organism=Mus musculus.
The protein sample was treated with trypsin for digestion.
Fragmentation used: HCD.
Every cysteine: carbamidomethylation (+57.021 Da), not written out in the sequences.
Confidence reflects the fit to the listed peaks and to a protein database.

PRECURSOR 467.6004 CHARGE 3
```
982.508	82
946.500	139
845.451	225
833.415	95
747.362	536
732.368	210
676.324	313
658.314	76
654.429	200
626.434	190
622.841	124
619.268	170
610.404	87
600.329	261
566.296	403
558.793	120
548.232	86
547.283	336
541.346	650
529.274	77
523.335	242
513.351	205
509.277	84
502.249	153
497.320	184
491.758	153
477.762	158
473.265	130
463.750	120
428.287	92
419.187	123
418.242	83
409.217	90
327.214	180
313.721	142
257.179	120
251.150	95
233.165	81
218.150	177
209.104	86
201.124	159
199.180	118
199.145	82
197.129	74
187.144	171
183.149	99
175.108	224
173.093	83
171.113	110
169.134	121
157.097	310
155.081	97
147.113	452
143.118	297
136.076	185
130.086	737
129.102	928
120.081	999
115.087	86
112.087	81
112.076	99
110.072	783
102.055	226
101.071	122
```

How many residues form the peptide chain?
Residues: 12.

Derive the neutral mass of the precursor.
Multiplying (m/z − 1.00728) by 3 gives a neutral mass of 1399.779 Da.

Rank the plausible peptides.
GIRLTIAEERDK (prob. 0.99)

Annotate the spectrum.
| m/z | ion |
|---|---|
| 129.102 | y1-H2O |
| 130.086 | y1-NH3 |
| 541.346 | b5 |
| 747.362 | y6 |
| 147.113 | y1 |
| 547.283 | y4 |
| 676.324 | y5 |
| 143.118 | a2 |
| 523.335 | b5-H2O |
| 102.055 | Imm-E |
| 513.351 | a5 |
| 654.429 | b6 |
| 626.434 | a6 |
| 327.214 | b3 |
| 171.113 | b2 |
| 418.242 | y3 |
| 112.087 | Imm-R-NH3 |
| 529.274 | y4-H2O |
| 658.314 | y5-H2O |

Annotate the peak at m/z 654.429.
m/z: 654.429 | Ion: b6 | Description: the first 6 residues (GIRLTI), charge 1+

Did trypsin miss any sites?
Number missed: 2, directly after R3 and R10.